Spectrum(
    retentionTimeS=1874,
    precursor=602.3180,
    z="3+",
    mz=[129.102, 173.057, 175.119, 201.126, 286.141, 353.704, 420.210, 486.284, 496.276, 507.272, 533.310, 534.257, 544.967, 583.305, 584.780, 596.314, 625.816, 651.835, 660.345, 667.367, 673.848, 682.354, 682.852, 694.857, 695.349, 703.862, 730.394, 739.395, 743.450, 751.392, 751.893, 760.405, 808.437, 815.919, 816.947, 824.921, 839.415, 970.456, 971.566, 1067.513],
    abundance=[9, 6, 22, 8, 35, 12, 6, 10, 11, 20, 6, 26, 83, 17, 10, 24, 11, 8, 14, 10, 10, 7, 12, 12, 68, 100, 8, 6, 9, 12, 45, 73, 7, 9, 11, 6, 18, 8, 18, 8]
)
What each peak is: y(1)+ +R (175.119) | y(5)++ (353.704) | y(7)++ +RE (496.276) | y(9)++ +AE (596.314) | y(10)++ +Q (660.345) | y(11)++ +S (703.862) | y(12)++ +I (760.405) | y(12)+++ (507.272) | y(13)++ +I (816.947) | y(13)+++ (544.967) | y(14)+++ +D (583.305) | b(2)+ +GD (173.057) | b(3)+ +I (286.141) | b(13)++ (751.392) | b(14)++ +E (815.919) | y(10)-NH3++ (651.835) | y(11)-H2O++ (694.857) | y(11)-NH3++ (695.349) | y(12)-NH3++ (751.893) | y(13)-NH3++ (808.437) | internal IS (201.126)
Best candidate: GDIISQAEREVFRER
Confidence: confident
Lower-ranked matches: none in contention
Monoisotopic mass: 1803.9228 Da; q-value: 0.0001; Taxon: Methanococcus maripaludis; Observed mass: 1803.932 Da; Order not fixed by the main ion series: A7-E8, R9-E10, V11-R13

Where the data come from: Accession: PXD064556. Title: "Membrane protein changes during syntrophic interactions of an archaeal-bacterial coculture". Species in the dataset: Nitratidesulfovibrio vulgaris str. Hildenborough and Methanococcus maripaludis S2. Recorded for this sample: treatment: monoculture; material: whole cells; medium: CCMA medium, anaerobic, 37 °C; time: stationary phase. The peptides come from proteins digested with trypsin. The measurements used Orbitrap Exploris 480 as the mass spectrometer and HCD for fragmentation.